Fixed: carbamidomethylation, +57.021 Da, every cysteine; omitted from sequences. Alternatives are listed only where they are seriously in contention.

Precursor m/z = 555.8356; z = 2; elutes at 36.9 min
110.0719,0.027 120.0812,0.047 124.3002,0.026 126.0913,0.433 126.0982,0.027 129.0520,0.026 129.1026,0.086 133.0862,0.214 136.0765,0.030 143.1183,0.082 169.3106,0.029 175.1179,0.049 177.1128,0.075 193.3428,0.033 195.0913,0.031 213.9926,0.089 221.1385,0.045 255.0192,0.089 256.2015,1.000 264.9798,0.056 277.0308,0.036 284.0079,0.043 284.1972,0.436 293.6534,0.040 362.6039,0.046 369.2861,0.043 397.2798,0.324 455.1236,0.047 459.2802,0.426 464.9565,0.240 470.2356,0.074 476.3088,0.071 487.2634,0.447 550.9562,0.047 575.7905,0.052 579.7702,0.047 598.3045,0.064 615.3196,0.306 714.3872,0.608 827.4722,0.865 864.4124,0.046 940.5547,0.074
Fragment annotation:
  175.1179 y1
  487.2634 y4
  615.3196 y5
  714.3872 y6
  827.4722 y7
  940.5547 y8
  284.1972 b2
  397.2798 b3
  470.2356 y4-NH3
  143.1183 a1
  256.2015 a2
  369.2861 a3
  126.0913 Imm-K(ac)-NH3
ID: K[Acetyl]LIVQPNTR
Probability: 55%
Also possible: [Acetyl]-KLIVQPNTR 40%
Protein match: Dipeptidyl peptidase 3 (DPP3, Q9NY33); Position in protein: 670-678

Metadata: Origin (species): Homo sapiens. Enzyme: trypsin. Fragmentation type: HCD.